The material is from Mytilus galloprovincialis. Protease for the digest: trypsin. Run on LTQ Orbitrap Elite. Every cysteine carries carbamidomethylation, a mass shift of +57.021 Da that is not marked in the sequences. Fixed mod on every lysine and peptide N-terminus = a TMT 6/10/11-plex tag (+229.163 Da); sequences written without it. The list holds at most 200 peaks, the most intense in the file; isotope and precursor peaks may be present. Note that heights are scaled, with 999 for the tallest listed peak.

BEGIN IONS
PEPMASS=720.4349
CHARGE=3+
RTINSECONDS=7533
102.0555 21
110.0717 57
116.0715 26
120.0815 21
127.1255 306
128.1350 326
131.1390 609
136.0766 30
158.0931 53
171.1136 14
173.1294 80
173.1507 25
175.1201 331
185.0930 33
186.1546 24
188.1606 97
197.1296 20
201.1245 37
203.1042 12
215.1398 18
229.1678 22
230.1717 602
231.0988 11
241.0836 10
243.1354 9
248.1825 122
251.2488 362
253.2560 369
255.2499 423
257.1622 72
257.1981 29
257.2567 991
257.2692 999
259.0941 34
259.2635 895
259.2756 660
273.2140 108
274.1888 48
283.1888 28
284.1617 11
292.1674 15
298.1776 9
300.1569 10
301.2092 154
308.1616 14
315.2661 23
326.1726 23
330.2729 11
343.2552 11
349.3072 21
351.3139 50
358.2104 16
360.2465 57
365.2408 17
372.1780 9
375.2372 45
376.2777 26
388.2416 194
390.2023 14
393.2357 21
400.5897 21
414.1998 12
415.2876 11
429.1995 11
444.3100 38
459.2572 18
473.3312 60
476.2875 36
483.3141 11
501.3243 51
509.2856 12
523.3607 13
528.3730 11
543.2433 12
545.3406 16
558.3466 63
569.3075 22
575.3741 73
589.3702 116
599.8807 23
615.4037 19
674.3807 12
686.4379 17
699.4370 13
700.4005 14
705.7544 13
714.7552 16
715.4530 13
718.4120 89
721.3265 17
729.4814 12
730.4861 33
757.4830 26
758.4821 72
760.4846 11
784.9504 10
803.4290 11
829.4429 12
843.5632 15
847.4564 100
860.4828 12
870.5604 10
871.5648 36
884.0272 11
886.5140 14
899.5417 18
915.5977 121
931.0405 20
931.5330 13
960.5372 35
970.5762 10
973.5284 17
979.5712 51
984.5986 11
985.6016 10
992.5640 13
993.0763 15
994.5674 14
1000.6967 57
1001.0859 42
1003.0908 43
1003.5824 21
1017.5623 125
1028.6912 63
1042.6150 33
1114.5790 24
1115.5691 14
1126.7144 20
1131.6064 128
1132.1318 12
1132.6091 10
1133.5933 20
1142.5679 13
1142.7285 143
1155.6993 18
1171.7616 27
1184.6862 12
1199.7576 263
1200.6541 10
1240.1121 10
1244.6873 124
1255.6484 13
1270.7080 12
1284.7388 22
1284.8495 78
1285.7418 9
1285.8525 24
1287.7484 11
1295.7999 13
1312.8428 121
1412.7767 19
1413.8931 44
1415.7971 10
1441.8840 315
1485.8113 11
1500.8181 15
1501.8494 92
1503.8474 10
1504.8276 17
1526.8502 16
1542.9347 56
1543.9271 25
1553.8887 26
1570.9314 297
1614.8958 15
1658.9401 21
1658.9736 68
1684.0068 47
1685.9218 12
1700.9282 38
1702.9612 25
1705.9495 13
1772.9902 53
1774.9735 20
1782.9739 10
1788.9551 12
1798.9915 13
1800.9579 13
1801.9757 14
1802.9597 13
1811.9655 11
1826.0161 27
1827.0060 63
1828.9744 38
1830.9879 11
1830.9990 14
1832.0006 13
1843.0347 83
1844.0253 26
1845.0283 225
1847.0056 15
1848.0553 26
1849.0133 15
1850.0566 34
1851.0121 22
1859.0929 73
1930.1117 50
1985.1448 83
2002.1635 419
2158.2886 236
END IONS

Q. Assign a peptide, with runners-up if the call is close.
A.
* ASIGKLNGIEEITTVR [0.99]

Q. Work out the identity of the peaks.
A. 102.0555: Imm-E, 127.1255: tag reporter, 128.1350: tag reporter, 131.1390: tag reporter, 158.0931: y1-NH3, 175.1201: y1, 230.1717: cleaved tag, 257.1622: y2-NH3, 273.2140: a1, 274.1888: y2, 300.1569: int(GIE), 301.2092: b1, 358.2104: y3-NH3, 360.2465: a2, 372.1780: int(IEE), 375.2372: y3, 388.2416: b2, 414.1998: int(NGIE), 429.1995: int(GIEE), 459.2572: y4-NH3, 473.3312: a3, 476.2875: y4, 483.3141: b3-H2O, 501.3243: b3, 509.2856: y9(2+), 528.3730: int(IGK), 558.3466: b4, 589.3702: y5, 615.4037: int(SIGK), 700.4005: y6-H2O, 714.7552: parent-NH3(3+), 718.4120: y6, 829.4429: y7-H2O, 847.4564: y7, 884.0272: b13-H2O(2+), 960.5372: y8, 1000.6967: a6, 1017.5623: y9, 1028.6912: b6, 1114.5790: y10-NH3, 1131.6064: y10, 1132.6091: y10 M+1, 1142.7285: b7, 1171.7616: a8, 1199.7576: b8, 1244.6873: y11, 1284.8495: a9, 1285.8525: a9 M+1, 1312.8428: b9, 1413.8931: a10, 1441.8840: b10, 1542.9347: a11, 1543.9271: a11 M+1, 1553.8887: b11-NH3, 1570.9314: b11, 1658.9736: y13, 1684.0068: b12, 1859.0929: y15

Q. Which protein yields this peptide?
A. Uncharacterized protein (MGAL_10B092382B, A0A8B6HP92), residues 881 to 896.

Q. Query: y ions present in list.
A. y1, y2, y3, y4, y5, y6, y7, y8, y9, y10, y11, y13 and y15.

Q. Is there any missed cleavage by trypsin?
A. Yes, 1; the enzyme did not cut after K5.